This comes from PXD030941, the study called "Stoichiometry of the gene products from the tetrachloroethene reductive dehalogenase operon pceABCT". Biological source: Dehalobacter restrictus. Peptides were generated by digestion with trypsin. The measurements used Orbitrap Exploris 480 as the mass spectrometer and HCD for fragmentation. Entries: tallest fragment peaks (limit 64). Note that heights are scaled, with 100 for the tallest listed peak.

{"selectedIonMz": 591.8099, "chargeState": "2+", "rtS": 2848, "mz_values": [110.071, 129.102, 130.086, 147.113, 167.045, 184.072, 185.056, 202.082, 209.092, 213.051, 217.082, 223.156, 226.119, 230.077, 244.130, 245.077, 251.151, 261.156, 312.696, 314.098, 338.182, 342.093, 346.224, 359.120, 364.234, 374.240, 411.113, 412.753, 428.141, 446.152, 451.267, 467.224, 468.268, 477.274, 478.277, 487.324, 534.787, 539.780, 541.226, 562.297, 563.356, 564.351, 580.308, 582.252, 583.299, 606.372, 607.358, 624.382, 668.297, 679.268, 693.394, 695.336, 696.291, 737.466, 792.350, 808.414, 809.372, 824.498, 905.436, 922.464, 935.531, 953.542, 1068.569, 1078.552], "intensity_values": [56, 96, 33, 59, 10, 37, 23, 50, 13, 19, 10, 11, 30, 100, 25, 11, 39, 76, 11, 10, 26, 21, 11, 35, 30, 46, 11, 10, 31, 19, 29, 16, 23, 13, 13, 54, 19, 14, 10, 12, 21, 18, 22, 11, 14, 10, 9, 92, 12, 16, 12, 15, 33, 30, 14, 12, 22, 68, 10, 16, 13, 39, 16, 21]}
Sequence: NDESIHLLNK
Reliability: confident
Other contenders: none close
PTMs: none | Elemental formula: C50H83N15O18 | Monoisotopic mass: 1181.6041 Da | Share of listed intensity explained: 82% | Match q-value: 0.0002 | Source protein: Endoribonuclease YbeY (ybeY, A0A857DGB1) | Precursor neutral mass: 1181.605 Da | Termini: one end was not made by the enzyme
Peak identities:
* 110.071 = immonium H
* 129.102 = y1-H2O+
* 130.086 = y1-NH3+
* 147.113 = y1+
* 202.082 = a2+
* 213.051 = b2-NH3+
* 217.082 = int(ES)
* 223.156 = int(IH-CO)
* 230.077 = b2+
* 244.130 = y2-NH3+
* 245.077 = int(DE)
* 251.151 = int(IH)
* 261.156 = y2+
* 312.696 = y5++
* 338.182 = int(SIH)
* 342.093 = b3-NH3+
* 359.120 = b3+
* 364.234 = int(IHL)
* 374.240 = y3+
* 412.753 = y7++
* 428.141 = b4-H2O+
* 446.152 = b4+
* 451.267 = int(SIHL)
* 467.224 = int(ESIH)
* 468.268 = y8-H2O++
* 477.274 = y8++
* 478.277 = int(HLLN)
* 487.324 = y4+
* 534.787 = y9++
* 541.226 = b5-H2O+
* 583.299 = p-NH3++
* 607.358 = y5-NH3+
* 624.382 = y5+
* 668.297 = a6+
* 679.268 = b6-NH3+
* 696.291 = b6+
* 737.466 = y6+
* 792.350 = b7-NH3+
* 809.372 = b7+
* 824.498 = y7+
* 905.436 = b8-NH3+
* 922.464 = b8+
* 935.531 = y8-H2O+
* 953.542 = y8+
* 1068.569 = y9+